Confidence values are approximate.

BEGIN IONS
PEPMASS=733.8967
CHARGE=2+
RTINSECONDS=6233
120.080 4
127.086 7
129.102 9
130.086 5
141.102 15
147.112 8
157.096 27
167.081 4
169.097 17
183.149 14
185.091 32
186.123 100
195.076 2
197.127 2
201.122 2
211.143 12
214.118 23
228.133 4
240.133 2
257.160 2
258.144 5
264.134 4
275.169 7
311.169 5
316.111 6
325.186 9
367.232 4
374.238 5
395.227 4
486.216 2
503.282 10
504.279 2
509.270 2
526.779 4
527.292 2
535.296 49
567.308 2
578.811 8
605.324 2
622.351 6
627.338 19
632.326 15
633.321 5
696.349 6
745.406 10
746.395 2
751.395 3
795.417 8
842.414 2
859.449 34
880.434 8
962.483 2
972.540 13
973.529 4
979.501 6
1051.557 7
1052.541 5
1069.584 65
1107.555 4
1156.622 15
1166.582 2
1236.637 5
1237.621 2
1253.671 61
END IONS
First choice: NVPSPLNLEEVQK
Reliability: very strong, 99%
Chemical formula: C64H107N17O22
Mass error: +0.8 ppm
Cleavages seen: 11 of 12
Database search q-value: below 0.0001
Explained peaks:
m/z 186.123: a2
m/z 1069.584: y9
m/z 1253.671: y11
m/z 535.296: y9++
m/z 859.449: y7
m/z 185.091: PS internal
m/z 157.096: PS-CO internal
m/z 214.118: b2
m/z 627.338: y11++
m/z 1156.622: y10
m/z 632.326: y5
m/z 183.149: PL-CO internal
m/z 972.540: y8
m/z 211.143: PL internal
m/z 745.406: y6
m/z 503.282: y4
m/z 325.186: PLN internal
m/z 129.102: y1-H2O
m/z 578.811: y10++
m/z 147.112: y1
m/z 275.169: y2
m/z 622.351: PSPLNL internal
m/z 696.349: PLNLEE internal
m/z 130.086: y1-NH3
m/z 258.144: y2-NH3
m/z 1236.637: y11-NH3
m/z 311.169: b3
m/z 374.238: y3
m/z 167.081: PS-H2O internal
m/z 228.133: LN internal
m/z 395.227: PSPL internal
m/z 526.779: y9-NH3++
m/z 842.414: y7-NH3
m/z 486.216: NLEE internal
m/z 509.270: PSPLN internal
m/z 197.127: VP internal
m/z 257.160: y2-H2O
m/z 567.308: PLNLE internal

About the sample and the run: Species listed for the study: Macaca mulatta and Rattus norvegicus. The protein sample was treated with trypsin for digestion. MS instrument: Q Exactive.